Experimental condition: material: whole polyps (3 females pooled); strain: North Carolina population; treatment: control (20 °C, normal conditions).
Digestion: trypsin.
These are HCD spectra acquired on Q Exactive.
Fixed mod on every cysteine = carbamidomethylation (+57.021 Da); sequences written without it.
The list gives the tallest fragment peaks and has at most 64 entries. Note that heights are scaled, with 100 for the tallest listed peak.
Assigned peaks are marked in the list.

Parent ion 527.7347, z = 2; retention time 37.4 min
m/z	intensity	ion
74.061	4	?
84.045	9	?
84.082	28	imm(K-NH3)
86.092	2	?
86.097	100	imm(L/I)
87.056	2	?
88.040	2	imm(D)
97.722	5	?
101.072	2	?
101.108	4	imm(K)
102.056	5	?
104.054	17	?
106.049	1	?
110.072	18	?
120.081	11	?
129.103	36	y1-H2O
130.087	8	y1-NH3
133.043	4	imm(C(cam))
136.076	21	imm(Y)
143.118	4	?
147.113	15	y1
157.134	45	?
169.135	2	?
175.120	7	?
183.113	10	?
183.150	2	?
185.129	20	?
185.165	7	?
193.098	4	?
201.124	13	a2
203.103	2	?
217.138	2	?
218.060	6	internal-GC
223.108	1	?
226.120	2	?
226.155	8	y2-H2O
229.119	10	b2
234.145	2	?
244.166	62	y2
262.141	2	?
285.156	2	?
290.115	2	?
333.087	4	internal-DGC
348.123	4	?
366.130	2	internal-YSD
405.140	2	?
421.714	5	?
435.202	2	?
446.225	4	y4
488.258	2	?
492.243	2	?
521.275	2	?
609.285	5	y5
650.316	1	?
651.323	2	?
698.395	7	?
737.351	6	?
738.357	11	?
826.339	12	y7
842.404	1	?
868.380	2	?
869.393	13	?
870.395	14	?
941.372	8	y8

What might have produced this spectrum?
LDGCYSDPK
Estimated probability: 99%

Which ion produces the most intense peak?
m/z 86.097 = imm(L/I); the immonium ion of leucine or isoleucine.

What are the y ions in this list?
y1, y2, y4, y5, y7 and y8.

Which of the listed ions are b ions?
b2.